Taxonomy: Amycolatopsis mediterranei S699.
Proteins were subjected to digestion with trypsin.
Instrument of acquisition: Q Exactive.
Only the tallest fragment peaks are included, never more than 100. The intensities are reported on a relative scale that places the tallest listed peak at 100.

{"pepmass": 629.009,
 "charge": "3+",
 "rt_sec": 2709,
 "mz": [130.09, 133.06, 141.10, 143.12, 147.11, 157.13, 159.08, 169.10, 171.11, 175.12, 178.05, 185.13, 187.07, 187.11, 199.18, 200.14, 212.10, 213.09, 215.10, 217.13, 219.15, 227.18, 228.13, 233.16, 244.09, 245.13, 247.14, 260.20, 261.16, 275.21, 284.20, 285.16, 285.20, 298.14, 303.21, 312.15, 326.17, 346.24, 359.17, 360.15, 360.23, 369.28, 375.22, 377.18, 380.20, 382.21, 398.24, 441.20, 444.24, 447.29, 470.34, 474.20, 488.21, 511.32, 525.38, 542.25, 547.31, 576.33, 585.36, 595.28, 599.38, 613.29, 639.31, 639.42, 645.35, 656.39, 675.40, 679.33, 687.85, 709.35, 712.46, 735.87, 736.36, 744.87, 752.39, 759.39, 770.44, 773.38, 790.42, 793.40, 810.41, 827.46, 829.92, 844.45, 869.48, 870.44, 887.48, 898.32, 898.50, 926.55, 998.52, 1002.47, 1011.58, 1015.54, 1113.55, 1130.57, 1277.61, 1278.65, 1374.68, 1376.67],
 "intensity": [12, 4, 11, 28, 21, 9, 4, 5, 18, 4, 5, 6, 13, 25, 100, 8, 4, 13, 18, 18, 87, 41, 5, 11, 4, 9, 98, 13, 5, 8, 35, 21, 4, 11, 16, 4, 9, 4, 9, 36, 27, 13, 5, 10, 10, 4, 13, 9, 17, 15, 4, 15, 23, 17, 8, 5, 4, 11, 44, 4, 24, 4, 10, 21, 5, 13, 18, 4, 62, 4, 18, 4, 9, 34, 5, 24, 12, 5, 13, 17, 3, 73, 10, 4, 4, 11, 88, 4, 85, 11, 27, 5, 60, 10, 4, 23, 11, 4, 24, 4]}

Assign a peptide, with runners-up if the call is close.
LLGINPFDQPDVETAKK - confident

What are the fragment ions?
mz,ion
130.09,y1-NH3
147.11,y1
199.18,a2
227.18,b2
275.21,y2
284.20,b3
285.16,int GIN
312.15,int PDV
346.24,y3
359.17,int NPF
360.15,int PFD
382.21,int GINP
398.24,int LGIN
441.20,int PDVE
444.24,y8^2
447.29,y4
474.20,int NPFD
488.21,int PFDQ
511.32,b5
542.25,int PDVET
576.33,y5
613.29,int PDVETA
675.40,y6
679.33,y12-NH3^2
687.85,y12^2
735.87,y13-H2O^2
736.36,y13-NH3^2
744.87,y13^2
790.42,y7
829.92,y15^2
869.48,y8-H2O
887.48,y8
1015.54,y9
1113.55,y10-NH3
1130.57,y10
1374.68,y12